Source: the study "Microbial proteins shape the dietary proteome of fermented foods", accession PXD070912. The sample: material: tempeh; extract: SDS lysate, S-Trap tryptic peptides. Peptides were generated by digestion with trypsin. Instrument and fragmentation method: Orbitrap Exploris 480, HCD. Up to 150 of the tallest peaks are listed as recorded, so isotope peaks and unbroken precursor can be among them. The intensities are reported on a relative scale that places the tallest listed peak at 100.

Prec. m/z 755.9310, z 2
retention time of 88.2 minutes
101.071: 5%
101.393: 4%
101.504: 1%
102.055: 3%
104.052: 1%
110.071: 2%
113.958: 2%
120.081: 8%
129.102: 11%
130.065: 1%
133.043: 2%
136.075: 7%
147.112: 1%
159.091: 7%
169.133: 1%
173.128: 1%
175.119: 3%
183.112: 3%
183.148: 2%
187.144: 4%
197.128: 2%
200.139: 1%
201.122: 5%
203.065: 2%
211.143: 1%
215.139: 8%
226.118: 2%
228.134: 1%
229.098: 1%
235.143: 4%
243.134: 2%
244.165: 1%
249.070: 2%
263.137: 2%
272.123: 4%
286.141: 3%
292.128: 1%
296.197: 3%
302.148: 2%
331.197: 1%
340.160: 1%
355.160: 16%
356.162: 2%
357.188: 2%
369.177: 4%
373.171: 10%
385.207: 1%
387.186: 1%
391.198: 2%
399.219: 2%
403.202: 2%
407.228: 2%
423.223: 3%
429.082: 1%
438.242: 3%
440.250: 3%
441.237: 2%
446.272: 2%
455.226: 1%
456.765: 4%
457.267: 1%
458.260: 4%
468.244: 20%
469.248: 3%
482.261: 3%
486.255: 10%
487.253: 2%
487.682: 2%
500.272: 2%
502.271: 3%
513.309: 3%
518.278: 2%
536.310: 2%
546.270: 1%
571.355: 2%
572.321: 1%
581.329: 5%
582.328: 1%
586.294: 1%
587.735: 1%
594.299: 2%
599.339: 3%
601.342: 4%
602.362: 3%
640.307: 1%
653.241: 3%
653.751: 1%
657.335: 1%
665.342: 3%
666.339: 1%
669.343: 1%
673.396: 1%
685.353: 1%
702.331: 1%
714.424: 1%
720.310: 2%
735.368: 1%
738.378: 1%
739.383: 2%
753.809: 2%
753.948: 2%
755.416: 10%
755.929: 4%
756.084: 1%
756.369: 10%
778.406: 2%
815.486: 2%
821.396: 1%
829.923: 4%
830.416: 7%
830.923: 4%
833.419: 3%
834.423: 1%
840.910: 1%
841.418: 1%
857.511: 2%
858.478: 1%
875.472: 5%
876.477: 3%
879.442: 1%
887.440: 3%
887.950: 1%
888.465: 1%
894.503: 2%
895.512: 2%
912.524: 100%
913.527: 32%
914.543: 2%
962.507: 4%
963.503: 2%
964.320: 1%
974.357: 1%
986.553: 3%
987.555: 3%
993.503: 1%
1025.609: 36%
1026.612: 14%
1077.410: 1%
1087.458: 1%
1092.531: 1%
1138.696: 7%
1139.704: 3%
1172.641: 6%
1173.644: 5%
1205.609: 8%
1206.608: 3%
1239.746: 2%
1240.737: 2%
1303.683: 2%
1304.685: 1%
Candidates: {"GDVTILPTLVVNNR": 0.99}
PTMs: none; Calculated mass: 1509.8515 Da; Bond coverage: 9 of 13; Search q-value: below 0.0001; Residues the ladder does not order: G1-V3, P7-T8
Annotated peaks:
internal VT-CO: 173.128
y(1): 175.119
internal VT-H2O: 183.112
internal LP-CO: 183.148
internal TI-CO: 187.144
internal TI-H2O: 197.128
internal VT: 201.122
internal LP: 211.143
internal TI: 215.139
b(3): 272.123
b(4)-H2O: 355.160
b(4)-H2O isotope: 356.162
b(4): 373.171
y(3): 403.202
y(8)++: 456.765
y(8)++ isotope: 457.267
a(5): 458.260
b(5)-H2O: 468.244
b(5)-H2O isotope: 469.248
b(5): 486.255
y(4): 502.271
y(9)++: 513.309
b(6)-H2O: 581.329
b(6)-H2O isotope: 582.328
b(6): 599.339
y(5): 601.342
y(6): 714.424
p++: 755.929
y(8): 912.524
y(8) isotope: 913.527
y(9): 1025.609
y(9) isotope: 1026.612
y(10): 1138.696
y(10) isotope: 1139.704
y(11): 1239.746